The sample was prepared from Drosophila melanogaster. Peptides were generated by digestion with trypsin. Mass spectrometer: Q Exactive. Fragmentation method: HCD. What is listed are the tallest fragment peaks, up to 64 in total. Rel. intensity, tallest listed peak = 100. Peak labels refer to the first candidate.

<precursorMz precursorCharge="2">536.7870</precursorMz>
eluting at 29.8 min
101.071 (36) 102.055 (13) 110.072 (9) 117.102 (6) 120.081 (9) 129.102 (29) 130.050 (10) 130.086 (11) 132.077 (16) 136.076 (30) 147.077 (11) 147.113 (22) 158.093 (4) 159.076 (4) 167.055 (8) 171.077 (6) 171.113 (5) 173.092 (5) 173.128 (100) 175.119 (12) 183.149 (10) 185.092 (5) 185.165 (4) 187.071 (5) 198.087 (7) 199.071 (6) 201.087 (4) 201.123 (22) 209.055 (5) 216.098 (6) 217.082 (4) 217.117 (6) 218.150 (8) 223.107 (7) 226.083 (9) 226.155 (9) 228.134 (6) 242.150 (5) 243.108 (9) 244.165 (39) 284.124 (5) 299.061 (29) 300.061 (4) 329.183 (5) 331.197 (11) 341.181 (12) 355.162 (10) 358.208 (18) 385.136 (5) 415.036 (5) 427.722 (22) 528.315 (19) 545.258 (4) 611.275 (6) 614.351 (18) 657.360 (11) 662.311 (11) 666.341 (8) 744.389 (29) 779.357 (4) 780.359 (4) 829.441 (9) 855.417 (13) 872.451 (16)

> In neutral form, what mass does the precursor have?
Neutral mass = 2 × (m/z − 1.00728) = 1071.559 Da.

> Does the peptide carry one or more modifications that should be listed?
No, none.

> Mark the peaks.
[(147.113, "y1 +K"), (244.165, "y2 +P"), (358.208, "y3 +N"), (528.315, "y5 +GL"), (657.360, "y6 +E"), (744.389, "y7 +S"), (872.451, "y8 +Q"), (201.123, "b2 +SL"), (329.183, "b3 +Q"), (545.258, "b5 +SE"), (129.102, "y1-H2O"), (130.086, "y1-NH3"), (226.155, "y2-H2O"), (341.181, "y3-NH3"), (855.417, "y8-NH3"), (427.722, "y8-H2O(2+)"), (173.128, "a2"), (159.076, "int EG-CO"), (171.113, "int GL"), (187.071, "int EG"), (198.087, "int QS-H2O"), (199.071, "int SE-H2O"), (216.098, "int QS"), (217.082, "int SE"), (228.134, "int LN"), (242.150, "int LQ"), (101.071, "immonium Q"), (102.055, "immonium E")]

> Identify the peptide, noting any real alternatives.
* SLQSEGLNPK | 0.99

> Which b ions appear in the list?
b2, b3 and b5.

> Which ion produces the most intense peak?
m/z 173.128 corresponds to a2, i.e. the first 2 residues (SL), charge 1+, minus CO.

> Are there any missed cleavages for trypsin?
No, none.

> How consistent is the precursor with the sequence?
The mass error is +3.2 ppm, as the calculated m/z is 536.7853.